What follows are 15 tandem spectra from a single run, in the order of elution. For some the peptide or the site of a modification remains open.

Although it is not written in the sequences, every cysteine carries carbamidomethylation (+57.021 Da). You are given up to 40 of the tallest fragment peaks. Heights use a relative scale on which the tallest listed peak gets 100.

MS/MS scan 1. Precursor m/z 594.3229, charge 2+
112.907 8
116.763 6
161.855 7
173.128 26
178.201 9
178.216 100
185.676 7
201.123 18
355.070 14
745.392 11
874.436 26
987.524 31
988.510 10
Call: SLIEK[GG]DVNR [highly likely]
Precursor mass error: +0.5 ppm | Intensity explained: 41% | Bonds covered: 3 of 8 | Neutral mass: 1186.631 Da | Residues whose order the peaks leave open: S1-L2, K5-R9
Identified fragments: 745.392 -> y5, 874.436 -> y6 +E, 987.524 -> y7 +I, 201.123 -> b2 +SL, 173.128 -> a2

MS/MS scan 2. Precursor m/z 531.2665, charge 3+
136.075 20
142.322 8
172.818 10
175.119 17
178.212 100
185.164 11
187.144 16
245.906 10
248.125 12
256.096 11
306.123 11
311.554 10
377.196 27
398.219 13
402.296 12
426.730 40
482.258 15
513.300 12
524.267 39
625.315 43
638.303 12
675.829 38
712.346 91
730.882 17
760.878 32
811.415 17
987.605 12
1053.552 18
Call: AGICHK[GG]VSTFAMR [almost certain]
Precursor mass error: +1.1 ppm | Intensity explained: 48% | Bonds covered: 9 of 12 | Neutral mass: 1590.778 Da | Residues whose order the peaks leave open: G2-I3, C4-H5, A11-M12
Identified fragments: 175.119 -> y1 +R, 377.196 -> y3 +AM, 524.267 -> y4 +F, 625.315 -> y5 +T, 712.346 -> y6 +S, 811.415 -> y7 +V, 1053.552 -> y8 +K[GG], 675.829 -> y10++ +CH, 760.878 -> y12++ +GI

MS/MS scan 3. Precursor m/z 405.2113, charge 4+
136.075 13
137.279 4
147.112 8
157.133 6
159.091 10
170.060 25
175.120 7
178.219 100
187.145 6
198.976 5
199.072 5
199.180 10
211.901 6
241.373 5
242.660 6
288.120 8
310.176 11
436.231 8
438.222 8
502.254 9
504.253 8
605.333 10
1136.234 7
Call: DTALTIAADK[GG]GHYK [highly likely]
Precursor mass error: +0.2 ppm | Intensity explained: 22% | Bonds covered: 5 of 13 | Neutral mass: 1616.816 Da | Residues whose order the peaks leave open: D1-A3, L4-T5, I6-K10, G11-H12
Identified fragments: 147.112 -> y1 +K, 310.176 -> y2 +Y, 504.253 -> y4 +GH, 288.120 -> b3 +DTA, 502.254 -> b5 +LT, 199.072 -> b2-H2O, 136.075 -> imm(Y)

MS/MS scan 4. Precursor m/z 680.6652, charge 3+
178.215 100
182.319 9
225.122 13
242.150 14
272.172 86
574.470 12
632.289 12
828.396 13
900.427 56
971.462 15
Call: LQAEEQQK[GG]APGEVMDPR [highly likely]
Precursor mass error: -0.2 ppm | Intensity explained: 56% | Bonds covered: 4 of 16 | Neutral mass: 2038.974 Da | Residues whose order the peaks leave open: L1-Q2, A3-K8, P10-D15, P16-R17
Identified fragments: 272.172 -> y2 +PR, 900.427 -> y8, 971.462 -> y9 +A, 242.150 -> b2 +LQ, 225.122 -> b2-NH3

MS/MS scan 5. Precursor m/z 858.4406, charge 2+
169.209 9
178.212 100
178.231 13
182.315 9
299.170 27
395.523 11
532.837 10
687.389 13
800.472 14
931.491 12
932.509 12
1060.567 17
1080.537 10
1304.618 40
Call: LANIDEEMLQK[GG]AAR [highly likely]
Precursor mass error: -0.3 ppm | Intensity explained: 38% | Bonds covered: 5 of 13 | Neutral mass: 1714.867 Da | Residues whose order the peaks leave open: L1-N3, D5-E6, E7-M8, Q10-R14
Identified fragments: 687.389 -> y5, 800.472 -> y6 +L, 1060.567 -> y8 +EM, 1304.618 -> y10 +DE, 299.170 -> b3 +LAN

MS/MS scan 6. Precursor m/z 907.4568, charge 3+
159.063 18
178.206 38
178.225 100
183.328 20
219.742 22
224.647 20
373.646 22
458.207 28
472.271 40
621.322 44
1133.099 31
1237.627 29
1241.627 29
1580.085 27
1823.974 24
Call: SPICPALSGK[GG]GAPEPGTQDASIPVEK [about even]
Neutral mass: 2719.349 Da
Identified fragments: 472.271 -> y4, 1241.627 -> y12, 621.322 -> y12++, 458.207 -> b4

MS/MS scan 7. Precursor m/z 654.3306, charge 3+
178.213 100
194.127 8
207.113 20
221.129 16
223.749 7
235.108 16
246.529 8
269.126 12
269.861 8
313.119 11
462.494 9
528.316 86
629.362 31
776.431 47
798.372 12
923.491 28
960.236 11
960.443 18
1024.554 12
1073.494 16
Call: STNK[GG]GTAYTFFTPGNLK [highly likely]
Precursor mass error: +0.5 ppm | Intensity explained: 53% | Bonds covered: 5 of 16 | Neutral mass: 1959.970 Da | Residues whose order the peaks leave open: S1-Y8, P13-K17
Identified fragments: 528.316 -> y5, 629.362 -> y6 +T, 776.431 -> y7 +F, 923.491 -> y8 +F, 1024.554 -> y9 +T, 207.113 -> internal AY-CO, 235.108 -> internal AY, 269.126 -> internal PGN

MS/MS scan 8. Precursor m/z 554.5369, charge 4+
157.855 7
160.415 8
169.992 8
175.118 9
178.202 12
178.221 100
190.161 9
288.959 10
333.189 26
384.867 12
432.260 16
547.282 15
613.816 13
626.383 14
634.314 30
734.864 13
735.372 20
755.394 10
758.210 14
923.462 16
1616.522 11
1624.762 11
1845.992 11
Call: KYSIFTEK[GG]DEILSDVASR [about even]; K[GG]YSIFTEKDEILSDVASR [less likely]
Positional isomers that this scan does not fully resolve.
Neutral mass: 2214.118 Da
Identified fragments (top candidate): 175.118 -> y1 +R, 333.189 -> y3 +AS, 432.260 -> y4 +V, 547.282 -> y5 +D, 634.314 -> y6 +S, 613.816 -> b9++, 734.864 -> b11++ +EI, 735.372 -> b11++ isotope

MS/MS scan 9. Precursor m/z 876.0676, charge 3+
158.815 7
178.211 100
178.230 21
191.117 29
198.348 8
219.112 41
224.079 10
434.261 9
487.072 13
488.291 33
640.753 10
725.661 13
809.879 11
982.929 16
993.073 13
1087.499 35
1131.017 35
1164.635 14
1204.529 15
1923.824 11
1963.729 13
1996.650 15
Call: FAFSPLSEEEEEDEQK[GG]EPMLK [highly likely]
Precursor mass error: +0.7 ppm | Intensity explained: 42% | Bonds covered: 5 of 20 | Neutral mass: 2625.181 Da | Residues whose order the peaks leave open: F1-A2, P5-E9, E10-E17, P18-K21
Identified fragments: 488.291 -> y4, 809.879 -> y12++, 1087.499 -> y17++, 1131.017 -> y18++ +S, 1204.529 -> y19++ +F, 219.112 -> b2 +FA, 191.117 -> a2

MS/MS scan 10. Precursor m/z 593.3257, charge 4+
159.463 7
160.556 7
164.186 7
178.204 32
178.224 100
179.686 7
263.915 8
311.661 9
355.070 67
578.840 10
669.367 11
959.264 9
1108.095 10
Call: RGDINLLM[Oxidation]LGDPGTAK[GG]SQLLK [about even]; RGDINLLM[Oxidation]LGDPGTAKSQLLK[GG] [less likely]
Positional isomers that this scan does not fully resolve.
Neutral mass: 2369.274 Da
Identified fragments (top candidate): 578.840 -> y10++, 669.367 -> b6

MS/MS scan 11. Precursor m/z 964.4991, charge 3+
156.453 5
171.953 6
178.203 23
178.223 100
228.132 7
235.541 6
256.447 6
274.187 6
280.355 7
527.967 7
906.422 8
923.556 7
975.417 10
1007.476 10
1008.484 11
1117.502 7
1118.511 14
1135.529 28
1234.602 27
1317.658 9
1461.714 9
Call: GLK[GG]AGVLSQADYLNLVQCETLEDLK [about even]
Neutral mass: 2890.475 Da
Identified fragments: 1007.476 -> y8, 1135.529 -> y9 +Q, 1234.602 -> y10 +V, 1461.714 -> y12 +NL, 1317.658 -> b12, 1117.502 -> y9-H2O, 1118.511 -> y9-NH3, 228.132 -> internal AGV, 1008.484 -> y8 isotope

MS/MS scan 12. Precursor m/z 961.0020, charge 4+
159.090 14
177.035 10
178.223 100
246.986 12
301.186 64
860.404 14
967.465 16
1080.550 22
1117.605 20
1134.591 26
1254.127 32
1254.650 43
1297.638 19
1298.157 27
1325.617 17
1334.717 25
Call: KPAFNLSAFGTLSPSLGNSSILK[GG]TSQLGDSPFYPGK [about even]
Neutral mass: 3839.979 Da
Identified fragments: 301.186 -> y3 +PGK, 967.465 -> y9, 1080.550 -> y10 +L, 1254.127 -> y23++, 1297.638 -> y24++ +S, 1134.591 -> b11, 1334.717 -> b13 +LS

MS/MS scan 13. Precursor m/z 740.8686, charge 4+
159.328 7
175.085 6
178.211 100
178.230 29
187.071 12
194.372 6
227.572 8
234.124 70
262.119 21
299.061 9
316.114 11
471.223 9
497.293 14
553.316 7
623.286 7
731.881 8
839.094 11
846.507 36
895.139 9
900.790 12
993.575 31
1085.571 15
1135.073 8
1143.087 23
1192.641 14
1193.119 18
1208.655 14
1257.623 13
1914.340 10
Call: NFGEEVDDESLKELFSQFGK[GG]TLSVK [highly likely]
Precursor mass error: +0.1 ppm | Intensity explained: 49% | Bonds covered: 7 of 24 | Neutral mass: 2959.445 Da | Residues whose order the peaks leave open: N1-F2, G3-E5, D8-F15, S16-Q17, G19-K25
Identified fragments: 846.507 -> y7, 993.575 -> y8 +F, 497.293 -> y8++, 1208.655 -> y10 +SQ, 1085.571 -> y18++, 1143.087 -> y19++ +D, 1192.641 -> y20++ +V, 262.119 -> b2 +NF, 234.124 -> a2, 187.071 -> internal GE, 316.114 -> internal GEE

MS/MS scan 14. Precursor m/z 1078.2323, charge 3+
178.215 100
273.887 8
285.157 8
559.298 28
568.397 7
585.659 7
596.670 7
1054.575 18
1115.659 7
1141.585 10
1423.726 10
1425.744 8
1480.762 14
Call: GLNVDQLNMLGEK[GG]LLGPNASPDGLIPWTR [about even]
Neutral mass: 3231.675 Da
Identified fragments: 559.298 -> y4, 1054.575 -> y9, 1141.585 -> y10 +S, 1423.726 -> y13 +PNA, 1480.762 -> y14 +G, 285.157 -> b3 +GLN

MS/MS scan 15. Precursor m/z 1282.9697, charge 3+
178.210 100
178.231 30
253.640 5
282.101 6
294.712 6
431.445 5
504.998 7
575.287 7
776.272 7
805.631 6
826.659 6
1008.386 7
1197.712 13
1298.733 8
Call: INEAFIEMATTEDAQAAVDYYTTTPALVFGK[GG]PVR [about even]
Neutral mass: 3845.887 Da
Identified fragments: 1197.712 -> y10, 1298.733 -> y11 +T, 575.287 -> b5

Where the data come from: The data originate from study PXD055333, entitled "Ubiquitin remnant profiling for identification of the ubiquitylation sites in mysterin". The analysed material came from Homo sapiens. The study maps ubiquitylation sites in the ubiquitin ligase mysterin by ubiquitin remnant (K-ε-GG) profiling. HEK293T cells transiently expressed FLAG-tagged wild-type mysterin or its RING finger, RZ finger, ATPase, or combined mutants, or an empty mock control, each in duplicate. The sample: strain: HEK293T; material: cells; genotype: mysterin RING finger and ATPase mutant (H4014N/K2426A/K2775A) overexpression; extract: K-ε-GG ubiquitin remnant peptide enrichment. Protein cleavage by trypsin. Mass spectrometer: Orbitrap Fusion Lumos. Fragmentation method: HCD.